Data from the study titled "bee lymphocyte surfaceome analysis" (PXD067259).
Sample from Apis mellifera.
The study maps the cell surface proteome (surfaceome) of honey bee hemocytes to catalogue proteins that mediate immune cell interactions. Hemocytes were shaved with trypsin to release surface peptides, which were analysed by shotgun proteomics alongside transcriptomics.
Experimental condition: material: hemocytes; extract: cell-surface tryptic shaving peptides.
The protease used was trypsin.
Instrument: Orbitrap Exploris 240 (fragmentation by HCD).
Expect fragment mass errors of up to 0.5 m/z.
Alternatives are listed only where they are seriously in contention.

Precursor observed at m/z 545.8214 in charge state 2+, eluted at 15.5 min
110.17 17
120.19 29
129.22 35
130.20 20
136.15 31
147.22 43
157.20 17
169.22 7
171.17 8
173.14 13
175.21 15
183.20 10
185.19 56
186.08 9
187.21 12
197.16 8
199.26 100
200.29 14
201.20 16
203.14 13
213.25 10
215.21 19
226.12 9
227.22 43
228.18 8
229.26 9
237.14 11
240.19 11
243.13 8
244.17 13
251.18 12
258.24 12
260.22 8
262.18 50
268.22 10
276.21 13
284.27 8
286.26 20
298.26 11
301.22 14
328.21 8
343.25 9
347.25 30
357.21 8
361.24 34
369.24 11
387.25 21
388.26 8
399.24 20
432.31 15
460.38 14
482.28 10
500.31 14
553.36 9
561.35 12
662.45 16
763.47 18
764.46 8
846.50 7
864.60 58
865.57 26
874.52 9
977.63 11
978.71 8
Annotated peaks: 199.26: a2, 864.60: y8, 227.22: b2, 147.22: y1, 129.22: y1-H2O, 347.25: y3, 865.57: y8 isotope, 763.47: y7, 662.45: y6, 460.38: y4, 276.21: y2, 258.24: y2-H2O, 561.35: y5, 977.63: y9, 328.21: b3, 978.71: y9 isotope, 764.46: y7 isotope, 846.50: y8-H2O
Best hit: ILTTTTIAEK
Probability: 0.99
Mods: none
Chemical formula: C48H87N11O17
Error: +0.1 ppm
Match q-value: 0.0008
Source protein: acetyl-CoA C-acetyltransferase (LOC726218, A0A7M7MX98)
Protein positions: 279-288
Taxon: Apis mellifera